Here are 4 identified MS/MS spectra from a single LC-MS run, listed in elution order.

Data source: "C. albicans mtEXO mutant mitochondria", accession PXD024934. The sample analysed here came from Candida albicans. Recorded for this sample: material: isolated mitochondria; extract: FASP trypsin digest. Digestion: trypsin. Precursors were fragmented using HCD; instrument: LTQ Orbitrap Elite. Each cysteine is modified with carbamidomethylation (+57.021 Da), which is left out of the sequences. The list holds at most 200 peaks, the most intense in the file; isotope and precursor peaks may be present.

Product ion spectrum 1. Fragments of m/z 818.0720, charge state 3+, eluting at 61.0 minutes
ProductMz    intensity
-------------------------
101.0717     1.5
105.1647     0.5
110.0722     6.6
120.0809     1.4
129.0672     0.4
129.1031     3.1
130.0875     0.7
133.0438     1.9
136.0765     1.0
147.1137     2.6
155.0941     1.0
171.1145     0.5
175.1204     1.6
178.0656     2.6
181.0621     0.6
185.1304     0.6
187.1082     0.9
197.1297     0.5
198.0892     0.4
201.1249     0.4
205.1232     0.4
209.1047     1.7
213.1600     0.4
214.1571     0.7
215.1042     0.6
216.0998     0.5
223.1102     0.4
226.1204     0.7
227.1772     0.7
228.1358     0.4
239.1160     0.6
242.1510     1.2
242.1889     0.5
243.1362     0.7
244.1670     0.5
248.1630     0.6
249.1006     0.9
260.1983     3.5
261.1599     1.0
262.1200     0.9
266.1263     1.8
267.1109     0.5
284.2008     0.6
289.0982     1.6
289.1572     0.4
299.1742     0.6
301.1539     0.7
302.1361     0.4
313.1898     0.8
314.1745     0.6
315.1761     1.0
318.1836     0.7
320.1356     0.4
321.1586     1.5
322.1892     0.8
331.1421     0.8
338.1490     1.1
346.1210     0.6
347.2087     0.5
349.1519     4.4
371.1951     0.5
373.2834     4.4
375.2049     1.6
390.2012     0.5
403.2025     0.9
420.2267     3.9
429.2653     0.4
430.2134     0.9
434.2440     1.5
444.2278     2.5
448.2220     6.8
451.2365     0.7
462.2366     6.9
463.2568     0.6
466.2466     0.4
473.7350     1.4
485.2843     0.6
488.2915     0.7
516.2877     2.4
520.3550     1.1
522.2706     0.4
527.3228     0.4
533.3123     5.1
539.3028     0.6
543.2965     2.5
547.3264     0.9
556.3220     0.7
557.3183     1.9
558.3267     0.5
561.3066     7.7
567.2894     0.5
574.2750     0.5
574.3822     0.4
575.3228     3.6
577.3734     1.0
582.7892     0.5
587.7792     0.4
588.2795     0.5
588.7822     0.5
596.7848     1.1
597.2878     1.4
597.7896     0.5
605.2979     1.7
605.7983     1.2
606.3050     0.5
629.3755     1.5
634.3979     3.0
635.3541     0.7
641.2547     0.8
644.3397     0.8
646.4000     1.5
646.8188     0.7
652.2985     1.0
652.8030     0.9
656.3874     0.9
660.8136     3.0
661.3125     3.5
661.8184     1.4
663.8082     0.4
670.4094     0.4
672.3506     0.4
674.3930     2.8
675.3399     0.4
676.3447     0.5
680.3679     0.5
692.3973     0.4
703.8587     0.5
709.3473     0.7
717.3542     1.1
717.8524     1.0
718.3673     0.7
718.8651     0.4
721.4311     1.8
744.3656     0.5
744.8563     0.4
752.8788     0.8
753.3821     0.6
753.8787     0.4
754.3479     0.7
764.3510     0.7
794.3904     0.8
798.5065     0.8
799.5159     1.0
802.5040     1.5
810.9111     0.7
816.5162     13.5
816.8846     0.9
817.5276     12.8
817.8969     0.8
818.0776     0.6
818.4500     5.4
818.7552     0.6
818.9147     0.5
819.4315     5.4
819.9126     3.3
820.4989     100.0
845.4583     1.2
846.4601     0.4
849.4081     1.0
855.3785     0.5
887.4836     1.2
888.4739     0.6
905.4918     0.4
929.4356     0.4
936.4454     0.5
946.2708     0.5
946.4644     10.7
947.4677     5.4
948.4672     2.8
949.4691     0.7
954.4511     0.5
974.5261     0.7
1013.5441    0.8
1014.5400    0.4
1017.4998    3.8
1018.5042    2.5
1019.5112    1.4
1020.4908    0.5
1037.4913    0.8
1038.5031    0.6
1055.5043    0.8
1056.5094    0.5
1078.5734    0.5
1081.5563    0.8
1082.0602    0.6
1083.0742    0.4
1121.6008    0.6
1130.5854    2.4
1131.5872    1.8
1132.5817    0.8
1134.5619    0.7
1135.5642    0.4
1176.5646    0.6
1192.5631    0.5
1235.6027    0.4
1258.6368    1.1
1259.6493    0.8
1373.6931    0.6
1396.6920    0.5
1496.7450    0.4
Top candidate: CQGTGHITVTHQLAPGMVQQMR selected as M+2
How sure: 90%
Assignments: y1 +R = 175.1204 | y7 = 849.4081 | y8 +P = 946.4644 | y8^2 = 473.7350 | y9 +A = 1017.4998 | y10 +L = 1130.5854 | y11 +Q = 1258.6368 | y13 +TH = 1496.7450 | y20^2 = 1081.5563 | b2 +CQ = 289.0982 | b3 +G = 346.1210 | b6 +TGH = 641.2547 | b8 +IT = 855.3785 | b9 +V = 954.4511 | b10 +T = 1055.5043 | b11 +H = 1192.5631 | b11^2 = 596.7848 | b12^2 +Q = 660.8136 | b13^2 +L = 717.3542 | b14^2 +A = 752.8788 | y8-17 = 929.4356 | b9-18 = 936.4454 | b10-18 = 1037.4913 | b11-18^2 = 587.7792 | b12-17^2 = 652.2985 | b14-17^2 = 744.3656 | a1 = 133.0438 | imm(Q) = 101.0717 | imm(H) = 110.0722 | b11-18^2 iso1 = 588.2795 | b11-18^2 iso2 = 588.7822 | b11^2 iso1 = 597.2878 | b11^2 iso2 = 597.7896 | b12-17^2 iso1 = 652.8030 | b12^2 iso1 = 661.3125 | b12^2 iso2 = 661.8184 | b13^2 iso1 = 717.8524 | b14^2 iso1 = 753.3821 | b14^2 iso2 = 753.8787 | y8 iso1 = 947.4677 | y8 iso2 = 948.4672 | y8 iso3 = 949.4691 | y9 iso1 = 1018.5042 | y9 iso2 = 1019.5112 | b10-18 iso1 = 1038.5031 | b10 iso1 = 1056.5094 | y20^2 iso1 = 1082.0602 | y10 iso1 = 1131.5872 | y10 iso2 = 1132.5817 | y11 iso1 = 1259.6493

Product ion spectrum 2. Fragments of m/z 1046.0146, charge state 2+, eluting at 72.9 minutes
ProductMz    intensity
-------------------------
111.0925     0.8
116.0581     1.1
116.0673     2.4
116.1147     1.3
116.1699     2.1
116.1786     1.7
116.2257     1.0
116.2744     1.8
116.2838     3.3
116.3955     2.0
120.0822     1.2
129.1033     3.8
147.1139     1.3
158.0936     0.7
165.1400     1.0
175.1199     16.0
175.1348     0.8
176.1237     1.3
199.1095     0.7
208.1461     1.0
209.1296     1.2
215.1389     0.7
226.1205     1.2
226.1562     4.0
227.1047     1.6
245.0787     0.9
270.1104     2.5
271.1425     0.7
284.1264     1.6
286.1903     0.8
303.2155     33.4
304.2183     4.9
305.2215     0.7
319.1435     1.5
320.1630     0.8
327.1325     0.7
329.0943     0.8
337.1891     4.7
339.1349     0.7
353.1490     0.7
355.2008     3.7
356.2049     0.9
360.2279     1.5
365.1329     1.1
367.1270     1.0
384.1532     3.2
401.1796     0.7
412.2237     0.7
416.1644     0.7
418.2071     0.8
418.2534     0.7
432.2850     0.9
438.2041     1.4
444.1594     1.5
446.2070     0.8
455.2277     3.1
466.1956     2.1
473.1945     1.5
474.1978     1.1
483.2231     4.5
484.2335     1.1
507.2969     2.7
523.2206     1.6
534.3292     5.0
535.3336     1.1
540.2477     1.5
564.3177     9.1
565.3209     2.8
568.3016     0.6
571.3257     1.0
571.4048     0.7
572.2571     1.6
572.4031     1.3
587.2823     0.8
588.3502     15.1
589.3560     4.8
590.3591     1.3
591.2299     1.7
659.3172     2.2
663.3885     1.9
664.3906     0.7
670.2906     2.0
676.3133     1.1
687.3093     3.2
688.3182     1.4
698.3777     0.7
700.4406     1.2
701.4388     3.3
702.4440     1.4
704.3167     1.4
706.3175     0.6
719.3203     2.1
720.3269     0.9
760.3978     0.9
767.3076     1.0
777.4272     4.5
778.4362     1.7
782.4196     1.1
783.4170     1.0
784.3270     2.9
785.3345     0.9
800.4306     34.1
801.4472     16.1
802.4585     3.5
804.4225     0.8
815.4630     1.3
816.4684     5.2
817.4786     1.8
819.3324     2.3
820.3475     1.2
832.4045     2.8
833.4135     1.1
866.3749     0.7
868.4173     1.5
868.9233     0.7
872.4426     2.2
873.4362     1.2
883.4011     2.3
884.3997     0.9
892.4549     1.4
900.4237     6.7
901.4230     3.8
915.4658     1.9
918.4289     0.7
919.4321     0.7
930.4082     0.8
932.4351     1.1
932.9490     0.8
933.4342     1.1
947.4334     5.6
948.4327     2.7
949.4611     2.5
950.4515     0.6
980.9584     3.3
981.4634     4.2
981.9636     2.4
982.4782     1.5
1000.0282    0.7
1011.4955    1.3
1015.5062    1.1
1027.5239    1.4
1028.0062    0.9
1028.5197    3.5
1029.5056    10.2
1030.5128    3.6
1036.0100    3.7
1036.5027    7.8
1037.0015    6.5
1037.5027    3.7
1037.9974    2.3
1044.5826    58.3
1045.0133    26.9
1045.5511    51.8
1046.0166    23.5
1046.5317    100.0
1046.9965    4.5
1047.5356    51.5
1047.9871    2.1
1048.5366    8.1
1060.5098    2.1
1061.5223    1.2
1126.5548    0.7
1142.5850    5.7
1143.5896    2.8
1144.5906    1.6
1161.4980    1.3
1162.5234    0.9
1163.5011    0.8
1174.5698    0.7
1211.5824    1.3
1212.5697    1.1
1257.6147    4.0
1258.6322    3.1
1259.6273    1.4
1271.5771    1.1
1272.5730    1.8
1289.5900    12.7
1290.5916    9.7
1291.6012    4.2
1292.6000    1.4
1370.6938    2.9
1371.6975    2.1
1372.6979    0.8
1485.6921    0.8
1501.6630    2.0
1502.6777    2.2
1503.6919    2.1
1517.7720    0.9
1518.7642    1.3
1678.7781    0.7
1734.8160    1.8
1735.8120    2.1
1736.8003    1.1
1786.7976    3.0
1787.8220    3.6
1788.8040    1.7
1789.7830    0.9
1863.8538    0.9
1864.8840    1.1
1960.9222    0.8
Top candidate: KPEGCFLDINDPDGIDKR selected as M+2
How sure: 99%
Assignments: y1 +R = 175.1199 | y2 +K = 303.2155 | y5 +GID = 588.3502 | y7 +PD = 800.4306 | y8 +D = 915.4658 | y9 +N = 1029.5056 | y10 +I = 1142.5850 | y11 +D = 1257.6147 | y12 +L = 1370.6938 | y13 +F = 1517.7720 | y15 +GC = 1734.8160 | y16 +E = 1863.8538 | y16^2 = 932.4351 | y17 +P = 1960.9222 | y17^2 = 980.9584 | b2 +KP = 226.1562 | b3 +E = 355.2008 | b4 +G = 412.2237 | b5 +C = 572.2571 | b6 +F = 719.3203 | b7 +L = 832.4045 | b8 +D = 947.4334 | b9 +I = 1060.5098 | b10 +N = 1174.5698 | b11 +D = 1289.5900 | b13 +PD = 1501.6630 | b16 +GID = 1786.7976 | y1-17 = 158.0936 | y2-17 = 286.1903 | y5-17 = 571.3257 | y7-18 = 782.4196 | y9-18 = 1011.4955 | b2-18 = 208.1461 | b2-17 = 209.1296 | b3-18 = 337.1891 | b8-17 = 930.4082 | b11-18 = 1271.5771 | b11-17 = 1272.5730 | parent-18^2 = 1036.0100 | parent-17^2 = 1036.5027 | parent^2 = 1045.0133 | internal PE-28 = 199.1095 | internal PE = 227.1047 | internal PDG = 270.1104 | internal PEG = 284.1264 | internal NDP = 327.1325 | internal PEGC = 444.1594 | internal PEGCF = 591.2299 | imm(F) = 120.0822 | y1 iso1 = 176.1237 | y2 iso1 = 304.2183 | y2 iso2 = 305.2215 | b3 iso1 = 356.2049 | y5 iso1 = 589.3560 | y5 iso2 = 590.3591 | b6 iso1 = 720.3269 | y7-18 iso1 = 783.4170 | b7 iso1 = 833.4135 | b8 iso1 = 948.4327 | y17^2 iso1 = 981.4634 | y17^2 iso2 = 981.9636 | y9 iso1 = 1030.5128 | parent-17^2 iso1 = 1037.0015 | parent-17^2 iso2 = 1037.5027 | parent-17^2 iso3 = 1037.9974 | b9 iso1 = 1061.5223 | y10 iso1 = 1143.5896 | y10 iso2 = 1144.5906 | b11 iso1 = 1290.5916 | b11 iso2 = 1291.6012 | b11 iso3 = 1292.6000 | y12 iso1 = 1371.6975 | y12 iso2 = 1372.6979 | b13 iso1 = 1502.6777 | b13 iso2 = 1503.6919 | y13 iso1 = 1518.7642 | y15 iso1 = 1735.8120

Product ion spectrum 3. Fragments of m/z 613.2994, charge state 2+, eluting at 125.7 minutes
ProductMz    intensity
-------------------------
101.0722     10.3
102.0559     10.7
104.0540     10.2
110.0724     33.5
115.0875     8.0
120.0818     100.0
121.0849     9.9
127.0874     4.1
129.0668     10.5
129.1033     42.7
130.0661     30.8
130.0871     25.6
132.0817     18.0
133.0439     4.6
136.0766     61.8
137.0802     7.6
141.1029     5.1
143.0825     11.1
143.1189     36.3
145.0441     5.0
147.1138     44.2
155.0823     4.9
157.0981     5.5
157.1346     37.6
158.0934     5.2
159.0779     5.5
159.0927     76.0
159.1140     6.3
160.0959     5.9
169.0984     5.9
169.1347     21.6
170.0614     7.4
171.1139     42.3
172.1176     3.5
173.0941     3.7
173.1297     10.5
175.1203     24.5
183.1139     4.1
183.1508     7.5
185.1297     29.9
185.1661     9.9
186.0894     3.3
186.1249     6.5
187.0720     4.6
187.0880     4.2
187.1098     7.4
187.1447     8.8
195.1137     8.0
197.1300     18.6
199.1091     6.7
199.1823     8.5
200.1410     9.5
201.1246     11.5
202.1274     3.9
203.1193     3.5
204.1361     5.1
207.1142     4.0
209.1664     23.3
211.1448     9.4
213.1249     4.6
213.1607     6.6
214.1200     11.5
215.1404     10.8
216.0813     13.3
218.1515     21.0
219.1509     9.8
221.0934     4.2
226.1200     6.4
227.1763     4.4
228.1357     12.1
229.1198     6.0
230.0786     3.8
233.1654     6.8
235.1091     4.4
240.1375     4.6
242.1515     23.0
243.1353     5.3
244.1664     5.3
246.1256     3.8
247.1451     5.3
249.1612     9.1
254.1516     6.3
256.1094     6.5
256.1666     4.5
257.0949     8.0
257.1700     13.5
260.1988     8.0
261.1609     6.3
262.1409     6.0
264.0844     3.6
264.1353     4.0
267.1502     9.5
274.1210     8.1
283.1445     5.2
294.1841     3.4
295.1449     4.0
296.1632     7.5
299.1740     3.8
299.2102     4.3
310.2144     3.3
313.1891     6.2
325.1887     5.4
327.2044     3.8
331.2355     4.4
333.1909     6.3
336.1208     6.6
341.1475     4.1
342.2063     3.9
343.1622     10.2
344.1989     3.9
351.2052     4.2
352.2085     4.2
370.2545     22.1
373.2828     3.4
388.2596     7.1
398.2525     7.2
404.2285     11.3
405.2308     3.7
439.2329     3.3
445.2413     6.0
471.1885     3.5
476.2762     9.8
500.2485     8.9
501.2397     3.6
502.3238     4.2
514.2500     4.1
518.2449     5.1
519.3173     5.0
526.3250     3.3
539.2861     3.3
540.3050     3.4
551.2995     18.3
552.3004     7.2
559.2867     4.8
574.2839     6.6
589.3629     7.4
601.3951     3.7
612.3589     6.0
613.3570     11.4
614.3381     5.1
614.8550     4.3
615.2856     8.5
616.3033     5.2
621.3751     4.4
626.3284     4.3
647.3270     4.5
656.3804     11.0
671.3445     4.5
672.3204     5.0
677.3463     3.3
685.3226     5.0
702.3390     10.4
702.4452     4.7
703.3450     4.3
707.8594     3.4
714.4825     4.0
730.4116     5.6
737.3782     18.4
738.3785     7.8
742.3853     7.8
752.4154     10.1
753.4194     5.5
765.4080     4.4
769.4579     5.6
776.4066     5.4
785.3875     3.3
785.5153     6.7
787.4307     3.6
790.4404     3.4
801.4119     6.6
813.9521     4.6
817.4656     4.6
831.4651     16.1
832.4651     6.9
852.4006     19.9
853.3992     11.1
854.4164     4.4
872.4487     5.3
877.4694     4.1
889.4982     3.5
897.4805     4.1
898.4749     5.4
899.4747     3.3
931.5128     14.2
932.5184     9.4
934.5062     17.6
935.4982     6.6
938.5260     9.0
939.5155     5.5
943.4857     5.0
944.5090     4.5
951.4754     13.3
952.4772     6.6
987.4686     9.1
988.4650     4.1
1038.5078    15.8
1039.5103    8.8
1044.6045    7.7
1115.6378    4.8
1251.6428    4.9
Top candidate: WSVDWFATGR selected as M+1
How sure: 99%
Assignments: y1 +R = 175.1203 | y3 +TG = 333.1909 | y4 +A = 404.2285 | y5 +F = 551.2995 | y6 +W = 737.3782 | y7 +D = 852.4006 | y8 +V = 951.4754 | y9 +S = 1038.5078 | b2 +WS = 274.1210 | y1-17 = 158.0934 | y5-18^2 = 267.1502 | b2-18 = 256.1094 | a2 = 246.1256 | imm(F) = 120.0818 | imm(W) = 159.0927 | imm(F) iso1 = 121.0849 | imm(W) iso1 = 160.0959 | y4 iso1 = 405.2308 | y5 iso1 = 552.3004 | y6 iso1 = 738.3785 | y7 iso1 = 853.3992 | y8 iso1 = 952.4772 | y9 iso1 = 1039.5103

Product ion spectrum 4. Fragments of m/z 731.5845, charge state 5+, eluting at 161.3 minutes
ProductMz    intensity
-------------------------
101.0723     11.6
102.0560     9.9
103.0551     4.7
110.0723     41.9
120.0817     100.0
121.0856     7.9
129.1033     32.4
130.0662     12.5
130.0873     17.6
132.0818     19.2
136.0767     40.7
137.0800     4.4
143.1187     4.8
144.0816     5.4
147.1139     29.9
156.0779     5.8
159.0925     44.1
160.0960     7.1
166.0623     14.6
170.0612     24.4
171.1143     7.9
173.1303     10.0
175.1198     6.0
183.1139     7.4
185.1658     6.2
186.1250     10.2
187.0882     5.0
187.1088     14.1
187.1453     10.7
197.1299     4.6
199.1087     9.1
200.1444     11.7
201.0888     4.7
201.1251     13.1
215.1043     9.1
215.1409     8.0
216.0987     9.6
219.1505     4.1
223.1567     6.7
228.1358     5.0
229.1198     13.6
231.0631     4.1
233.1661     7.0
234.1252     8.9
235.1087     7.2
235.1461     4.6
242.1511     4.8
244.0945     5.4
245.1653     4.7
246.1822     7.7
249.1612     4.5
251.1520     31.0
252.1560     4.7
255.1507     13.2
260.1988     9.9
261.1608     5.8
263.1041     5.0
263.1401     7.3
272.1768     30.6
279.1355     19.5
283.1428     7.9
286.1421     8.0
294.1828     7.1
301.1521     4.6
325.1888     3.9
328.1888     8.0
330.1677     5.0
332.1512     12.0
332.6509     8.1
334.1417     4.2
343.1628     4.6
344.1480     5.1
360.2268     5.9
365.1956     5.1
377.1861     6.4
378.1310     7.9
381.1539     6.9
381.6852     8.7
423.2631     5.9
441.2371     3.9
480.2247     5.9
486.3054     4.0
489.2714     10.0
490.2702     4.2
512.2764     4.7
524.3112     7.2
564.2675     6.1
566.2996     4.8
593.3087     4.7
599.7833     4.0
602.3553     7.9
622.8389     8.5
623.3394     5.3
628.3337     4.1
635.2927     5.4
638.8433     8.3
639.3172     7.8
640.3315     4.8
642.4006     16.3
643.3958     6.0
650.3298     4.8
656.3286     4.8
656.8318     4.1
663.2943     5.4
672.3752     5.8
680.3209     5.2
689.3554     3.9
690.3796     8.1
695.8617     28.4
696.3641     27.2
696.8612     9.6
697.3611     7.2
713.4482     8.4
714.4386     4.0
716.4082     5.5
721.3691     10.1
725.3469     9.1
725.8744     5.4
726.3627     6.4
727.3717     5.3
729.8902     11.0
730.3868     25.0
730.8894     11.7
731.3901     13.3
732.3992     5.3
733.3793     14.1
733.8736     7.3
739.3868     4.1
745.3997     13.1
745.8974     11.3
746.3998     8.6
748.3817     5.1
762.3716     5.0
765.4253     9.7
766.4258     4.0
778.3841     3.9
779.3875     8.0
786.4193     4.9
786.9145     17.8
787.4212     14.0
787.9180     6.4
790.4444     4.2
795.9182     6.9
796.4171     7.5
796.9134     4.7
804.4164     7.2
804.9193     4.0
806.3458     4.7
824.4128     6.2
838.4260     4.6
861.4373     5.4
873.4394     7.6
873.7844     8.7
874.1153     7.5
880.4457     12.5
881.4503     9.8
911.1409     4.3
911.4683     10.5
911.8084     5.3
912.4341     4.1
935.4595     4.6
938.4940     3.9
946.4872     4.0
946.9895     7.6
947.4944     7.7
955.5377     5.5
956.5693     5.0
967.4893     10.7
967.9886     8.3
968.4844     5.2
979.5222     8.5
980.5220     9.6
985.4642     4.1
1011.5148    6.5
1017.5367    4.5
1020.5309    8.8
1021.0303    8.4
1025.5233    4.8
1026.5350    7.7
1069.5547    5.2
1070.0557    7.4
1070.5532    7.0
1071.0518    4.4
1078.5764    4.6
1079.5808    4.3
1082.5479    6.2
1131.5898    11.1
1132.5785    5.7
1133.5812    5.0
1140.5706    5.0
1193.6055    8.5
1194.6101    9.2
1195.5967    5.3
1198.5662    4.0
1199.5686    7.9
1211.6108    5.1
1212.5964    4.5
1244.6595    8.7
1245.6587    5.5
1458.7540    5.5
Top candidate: IHNADVLIRDENVTIDDFIDVINDQHITYIK selected as M+2
How sure: 90%
Assignments: y1 +K = 147.1139 | y2 +I = 260.1988 | y3 +Y = 423.2631 | y4 +T = 524.3112 | y8 = 1017.5367 | y9 +N = 1131.5898 | y9^2 = 566.2996 | y10^2 +I = 622.8389 | y11^2 +V = 672.3752 | y12^2 +D = 729.8902 | b2 +IH = 251.1520 | b3 +N = 365.1956 | b6 +ADV = 650.3298 | b11^2 = 638.8433 | b12^2 +N = 695.8617 | b13^2 +V = 745.3997 | b14^2 +T = 795.9182 | b17^2 +IDD = 967.4893 | y1-18 = 129.1033 | y1-17 = 130.0873 | y12-17^2 = 721.3691 | b14-18^2 = 786.9145 | a2 = 223.1567 | internal ADV = 286.1421 | internal DVL = 328.1888 | internal TID = 330.1677 | internal ENV = 343.1628 | internal IDD = 344.1480 | internal DDF = 378.1310 | internal DQH = 381.1539 | imm(Q) = 101.0723 | imm(E) = 102.0560 | imm(H) = 110.0723 | imm(F) = 120.0817 | imm(Y) = 136.0767 | imm(F) iso1 = 121.0856 | imm(Y) iso1 = 137.0800 | b2 iso1 = 252.1560 | y10^2 iso1 = 623.3394 | b12^2 iso1 = 696.3641 | b12^2 iso2 = 696.8612 | b12^2 iso3 = 697.3611 | y12^2 iso1 = 730.3868 | y12^2 iso2 = 730.8894 | y12^2 iso3 = 731.3901 | b13^2 iso1 = 745.8974 | b13^2 iso2 = 746.3998 | b14-18^2 iso1 = 787.4212 | b14-18^2 iso2 = 787.9180 | b14^2 iso1 = 796.4171 | b14^2 iso2 = 796.9134 | b17^2 iso1 = 967.9886 | b17^2 iso2 = 968.4844